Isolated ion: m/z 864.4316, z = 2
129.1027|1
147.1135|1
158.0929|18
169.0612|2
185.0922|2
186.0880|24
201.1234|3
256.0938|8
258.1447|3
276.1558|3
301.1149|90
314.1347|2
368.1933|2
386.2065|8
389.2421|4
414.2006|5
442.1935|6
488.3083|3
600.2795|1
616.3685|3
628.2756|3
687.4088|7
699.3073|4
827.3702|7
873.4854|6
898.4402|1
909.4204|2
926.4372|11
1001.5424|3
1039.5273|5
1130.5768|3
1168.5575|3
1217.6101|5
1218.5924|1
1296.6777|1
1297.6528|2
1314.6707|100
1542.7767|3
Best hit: [+57.0215]-GADIPSEQWAQVIEK
Chance of being right: 70%
Not ruled out: none of these, 30%
Measured neutral mass: 1726.849 Da
Ion assignments: y1 at 147.1135; y2 at 276.1558; y3 at 389.2421; y4 at 488.3083; y5 at 616.3685; y6 at 687.4088; y7 at 873.4854; y8 at 1001.5424; y9 at 1130.5768; y10 at 1217.6101; y11 at 1314.6707; y13 at 1542.7767; b2 at 186.0880; b3 at 301.1149; b4 at 414.2006; y1-H2O at 129.1027; y2-H2O at 258.1447; y11-NH3 at 1297.6528; a2 at 158.0929; a4 at 386.2065; int(PS) at 185.0922; int(PSE) at 314.1347; int(PSEQ) at 442.1935; int(PSEQW) at 628.2756; int(PSEQWA) at 699.3073

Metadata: Taxon: Verticillium dahliae JR2. Experimental condition: strain: JR2; material: mycelium; medium: potato dextrose medium; time: 72 h growth; extract: GFP-Trap affinity pull-down. Proteolysis: trypsin. MS/MS acquired on Q Exactive HF. Charge deconvolution was applied to those fragments whose charge was readable.